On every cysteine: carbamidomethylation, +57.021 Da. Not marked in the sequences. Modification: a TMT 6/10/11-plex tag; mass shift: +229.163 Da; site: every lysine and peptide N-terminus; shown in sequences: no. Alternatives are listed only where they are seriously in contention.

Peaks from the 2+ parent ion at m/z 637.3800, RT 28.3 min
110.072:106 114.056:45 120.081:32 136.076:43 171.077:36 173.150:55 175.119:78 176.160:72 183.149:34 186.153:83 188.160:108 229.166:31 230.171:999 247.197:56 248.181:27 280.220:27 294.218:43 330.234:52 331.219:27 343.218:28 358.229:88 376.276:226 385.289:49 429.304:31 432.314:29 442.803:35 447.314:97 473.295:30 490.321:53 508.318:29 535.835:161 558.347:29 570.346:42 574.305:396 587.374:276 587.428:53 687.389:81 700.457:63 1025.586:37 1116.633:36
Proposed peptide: QTDIPNK
Confidence: very high, 99%
Modified residues: only the fixed ones
Elemental formula: C50[13C]8H98N12[15N]2O17
Cleavages seen: 5 of 6
From protein: E3 ubiquitin-protein ligase NEDD4 (Nedd4, P46935)
Position in protein: 523-529
Species: Mus musculus
Precursor neutral mass: 1272.745 Da
Stretches of unproven order: T2-D3
Annotated peaks: 230.171 -> tag ion | 330.234 -> a1 | 358.229 -> b1 | 376.276 -> y1 | 473.295 -> y2-NH3 | 490.321 -> y2 | 570.346 -> y3-NH3 | 574.305 -> b3 | 587.374 -> y3 | 687.389 -> b4 | 700.457 -> y4

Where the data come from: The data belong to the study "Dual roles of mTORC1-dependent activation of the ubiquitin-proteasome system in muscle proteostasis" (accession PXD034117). Source species: Mus musculus. Conditions of this sample: material: skeletal muscle. The proteins had been digested by trypsin. What were the spectra measured on? Q Exactive HF.